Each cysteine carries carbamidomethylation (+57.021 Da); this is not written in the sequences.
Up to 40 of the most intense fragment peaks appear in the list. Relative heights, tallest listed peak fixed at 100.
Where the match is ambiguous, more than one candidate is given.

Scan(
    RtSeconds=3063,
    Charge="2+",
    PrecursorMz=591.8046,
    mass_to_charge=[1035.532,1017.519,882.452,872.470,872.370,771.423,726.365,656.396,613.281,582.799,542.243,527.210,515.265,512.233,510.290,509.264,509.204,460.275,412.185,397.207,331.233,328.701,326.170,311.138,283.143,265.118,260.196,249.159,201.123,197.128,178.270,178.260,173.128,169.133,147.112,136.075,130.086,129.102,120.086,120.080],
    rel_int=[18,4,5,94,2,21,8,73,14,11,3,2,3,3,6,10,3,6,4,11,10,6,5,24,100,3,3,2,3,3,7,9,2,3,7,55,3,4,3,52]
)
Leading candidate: unassigned
Neutral mass: 1181.595 Da

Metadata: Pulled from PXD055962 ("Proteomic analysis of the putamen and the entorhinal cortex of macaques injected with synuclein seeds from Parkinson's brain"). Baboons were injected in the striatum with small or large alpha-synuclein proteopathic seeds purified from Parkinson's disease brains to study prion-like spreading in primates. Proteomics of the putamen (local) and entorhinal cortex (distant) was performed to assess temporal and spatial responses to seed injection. The sample: organism: Papio (baboon). Cleaved with trypsin. Precursors were fragmented using HCD; instrument: Orbitrap Fusion Lumos.